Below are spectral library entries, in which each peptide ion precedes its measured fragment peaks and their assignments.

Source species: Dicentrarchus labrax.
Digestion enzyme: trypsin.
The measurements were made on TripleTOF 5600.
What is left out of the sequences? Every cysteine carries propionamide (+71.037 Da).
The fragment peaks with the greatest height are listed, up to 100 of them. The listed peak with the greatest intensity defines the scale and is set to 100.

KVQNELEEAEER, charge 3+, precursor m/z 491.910
• 129.101[10]
• 130.047[3]
• 212.138[5]
• 217.004[3]
• 244.093[3] = internal NE
• 259.096[5]
• 274.028[5]
• 284.103[3]
• 291.640[3]
• 304.158[13] = y2
• 315.903[5]
• 317.143[8] = y5(2+)
• 318.009[5]
• 412.880[15]
• 413.888[21]
• 414.009[10]
• 421.224[10] = b7(2+)
• 433.205[24] = y3
• 470.268[11] = b4
• 504.243[52] = y4
• 577.265[12] = b10-NH3(2+)
• 581.300[7] = b5-H2O
• 582.298[12] = b5-NH3
• 599.317[100] = b5
• 599.322[9]
• 615.259[11] = y10-NH3(2+)
• 633.282[79] = y5
• 676.321[5]
• 695.370[10] = b6-NH3
• 712.396[54] = b6
• 726.310[7]
• 730.672[3]
• 743.300[9]
• 744.315[14] = y6-H2O
• 762.327[65] = y6
• 798.434[7]
• 841.430[27] = b7
• 875.405[12] = y7
• 970.509[8]
• 1056.507[2]
• 1286.244[2]
Match confidence: 0.99

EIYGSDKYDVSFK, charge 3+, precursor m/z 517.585
• 129.102[29] = y1-H2O
• 136.075[88] = imm(Y)
• 173.135[12]
• 197.127[24]
• 215.131[18]
• 225.123[12] = b2-H2O
• 243.134[18] = b2
• 313.150[12]
• 360.955[12]
• 381.213[38] = y3
• 382.223[6]
• 388.188[53] = b3-H2O
• 407.192[12] = internal DKY
• 415.163[12]
• 423.157[18]
• 430.880[18]
• 436.869[18]
• 437.208[47]
• 440.072[18]
• 445.194[22]
• 480.278[35] = y4
• 511.581[24] = prec-H2O(3+)
• 533.238[24]
• 551.249[27]
• 595.318[39] = y5
• 596.331[8]
• 631.295[12]
• 655.312[6]
• 666.275[12]
• 686.816[12]
• 723.281[12]
• 758.387[41]
• 775.357[24] = b7-H2O
• 829.350[12]
• 997.414[12]
• 1053.462[12] = b9-H2O
• 1054.492[18]
• 1088.521[24] = y9
• 1145.536[6]
• 1145.545[100] = y10
• 1308.611[71] = y11
• 1349.601[12]
Match confidence: 0.99

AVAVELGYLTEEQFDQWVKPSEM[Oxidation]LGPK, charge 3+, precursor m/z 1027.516
• 143.119[9] = a2
• 171.113[24] = b2
• 197.133[9]
• 215.142[12]
• 229.116[13] = internal VE
• 240.096[7]
• 242.149[54] = b3
• 243.144[10]
• 261.129[7]
• 269.159[7]
• 299.151[7]
• 300.151[22]
• 301.185[19] = y3
• 313.227[16]
• 314.168[9]
• 341.220[18] = b4
• 342.196[7]
• 353.208[7]
• 361.168[7]
• 367.218[7]
• 371.194[28]
• 385.213[10]
• 391.169[9]
• 399.219[10] = internal VAVE
• 407.217[7]
• 413.243[19]
• 414.262[14]
• 425.235[10]
• 442.260[17]
• 455.197[7]
• 470.258[36] = b5
• 484.272[33]
• 488.221[7]
• 497.310[17] = y5-CH4SO
• 504.281[8]
• 512.313[9]
• 538.316[13]
• 541.290[12]
• 546.237[9]
• 555.350[14] = a6
• 561.295[12] = y5
• 583.346[46] = b6
• 588.305[7]
• 605.305[10]
• 615.289[9]
• 633.323[12]
• 640.367[28] = b7
• 641.346[9]
• 659.320[10]
• 676.343[16]
• 695.367[9]
• 704.362[15]
• 746.375[9]
• 750.268[7]
• 765.895[9] = y13(2+)
• 776.428[7]
• 803.441[31] = b8
• 804.408[10]
• 810.440[53]
• 839.411[12] = y14(2+)
• 874.440[65] = y8
• 885.440[14]
• 916.498[10] = b9
• 918.429[12]
• 938.536[36]
• 967.962[15] = y16(2+)
• 994.488[12]
• 1002.517[40] = y9
• 1017.550[11] = b10
• 1037.589[12] = y10-CH4SO
• 1064.456[9]
• 1083.511[13]
• 1101.597[19] = y10
• 1107.561[24]
• 1108.045[12]
• 1189.587[13]
• 1197.584[9]
• 1221.590[8]
• 1223.646[15]
• 1250.590[32]
• 1276.611[9]
• 1287.646[13]
• 1306.651[22]
• 1339.153[16]
• 1371.668[15]
• 1398.706[9] = y12-NH3
• 1415.709[13] = y12
• 1420.701[10]
• 1466.795[10]
• 1805.858[11] = y15
• 1935.926[9]
• 2063.945[24] = y17
• 2164.996[57] = y18
• 2278.111[47] = y19
• 2434.203[18]
• 2441.154[34] = y20
• 2498.192[100] = y21
• 2611.275[38] = y22
• 2740.316[37] = y23
• 3062.466[9]
Match confidence: 0.99

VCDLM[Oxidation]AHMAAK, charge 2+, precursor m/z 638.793
• 130.053[7]
• 203.053[4]
• 218.152[9] = y2
• 229.100[4]
• 246.128[7] = a2
• 274.120[13] = b2
• 284.120[9]
• 290.079[6]
• 297.148[4]
• 300.122[4]
• 340.143[6] = internal AHM
• 389.151[17] = b3
• 402.914[4]
• 403.156[7]
• 405.893[4]
• 420.246[4]
• 483.220[4]
• 497.657[4]
• 502.246[6] = y9(2+)
• 534.812[6]
• 543.245[7]
• 557.293[20] = y5
• 563.612[7]
• 563.936[7]
• 589.258[13] = y10(2+)
• 593.261[13]
• 595.300[19]
• 607.288[2]
• 628.326[6] = y6
• 649.238[6]
• 666.304[4]
• 685.312[6]
• 692.310[4]
• 694.303[5]
• 711.372[5]
• 750.385[4]
• 775.370[7] = y7
• 793.391[5]
• 857.383[6]
• 884.437[4]
• 888.450[6] = y8
• 903.506[4]
• 931.558[4]
• 935.419[4]
• 939.472[22] = y9-CH4SO
• 988.438[4]
• 989.469[7]
• 1003.471[47] = y9
• 1059.412[4]
• 1067.488[4]
• 1177.520[7] = y10
• 1212.581[11]
• 1276.592[100] = prec
• 1409.612[2]
Match confidence: 0.99